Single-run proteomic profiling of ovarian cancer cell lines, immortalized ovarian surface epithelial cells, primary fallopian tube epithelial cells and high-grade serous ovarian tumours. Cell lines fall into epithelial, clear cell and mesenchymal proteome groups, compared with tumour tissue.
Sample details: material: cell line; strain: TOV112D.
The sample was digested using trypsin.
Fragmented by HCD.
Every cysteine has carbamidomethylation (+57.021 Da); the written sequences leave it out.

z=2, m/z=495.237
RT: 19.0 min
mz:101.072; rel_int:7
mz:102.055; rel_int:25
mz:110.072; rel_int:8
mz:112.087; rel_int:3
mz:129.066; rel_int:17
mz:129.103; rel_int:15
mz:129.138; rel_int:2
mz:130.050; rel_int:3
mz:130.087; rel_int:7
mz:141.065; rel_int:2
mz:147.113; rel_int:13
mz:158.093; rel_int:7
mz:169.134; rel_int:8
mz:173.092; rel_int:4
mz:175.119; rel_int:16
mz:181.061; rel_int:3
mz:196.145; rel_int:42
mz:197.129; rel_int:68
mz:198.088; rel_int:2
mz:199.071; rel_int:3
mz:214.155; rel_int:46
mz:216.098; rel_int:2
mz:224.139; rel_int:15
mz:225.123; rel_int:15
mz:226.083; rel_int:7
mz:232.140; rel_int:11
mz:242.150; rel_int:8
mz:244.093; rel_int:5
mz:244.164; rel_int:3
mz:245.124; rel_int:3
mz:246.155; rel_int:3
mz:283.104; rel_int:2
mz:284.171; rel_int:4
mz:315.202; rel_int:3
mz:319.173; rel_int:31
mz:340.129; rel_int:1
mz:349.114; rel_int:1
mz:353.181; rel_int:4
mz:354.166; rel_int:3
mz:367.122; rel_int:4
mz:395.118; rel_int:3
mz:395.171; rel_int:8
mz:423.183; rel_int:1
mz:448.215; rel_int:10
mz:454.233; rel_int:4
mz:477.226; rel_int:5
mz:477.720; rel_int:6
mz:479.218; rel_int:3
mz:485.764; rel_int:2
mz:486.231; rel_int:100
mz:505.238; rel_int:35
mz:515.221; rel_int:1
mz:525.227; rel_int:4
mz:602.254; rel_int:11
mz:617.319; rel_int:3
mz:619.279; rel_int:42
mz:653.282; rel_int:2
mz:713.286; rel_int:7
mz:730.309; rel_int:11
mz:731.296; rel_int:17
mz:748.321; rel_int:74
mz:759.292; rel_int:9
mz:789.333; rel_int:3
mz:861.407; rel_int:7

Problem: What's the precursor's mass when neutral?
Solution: Mass (neutral) 988.459 Da, computed as (m/z − 1.00728) × 2.

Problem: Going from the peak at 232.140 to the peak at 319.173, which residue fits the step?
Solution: Here the gap is 87.033, a match for serine (S) with its residue mass of 87.032.

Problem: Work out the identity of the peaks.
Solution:
p-H2O^2	486.231
y7	748.321
a2	214.155
y6	619.279
y5	505.238
y3	319.173
Imm-E	102.055
y7-NH3	731.296
y1	175.119
b2-H2O	224.139
b2-NH3	225.123
y6-NH3	602.254
y7-H2O	730.309
y2	232.140
y4	448.215
b2	242.150
a1	101.072
y8	861.407
internal-EN-H2O	226.083
y1-NH3	158.093
internal-EN	244.093
b3-H2O	353.181
b5-NH3	525.227
b3-NH3	354.166
Imm-R-NH3	112.087
y4-NH3^2	216.098

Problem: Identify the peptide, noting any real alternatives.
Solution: QIENGESGR
Match confidence: confident
Could also be: none close

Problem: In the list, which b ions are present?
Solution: b2.

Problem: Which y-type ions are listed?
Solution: y1, y2, y3, y4, y5, y6, y7 and y8.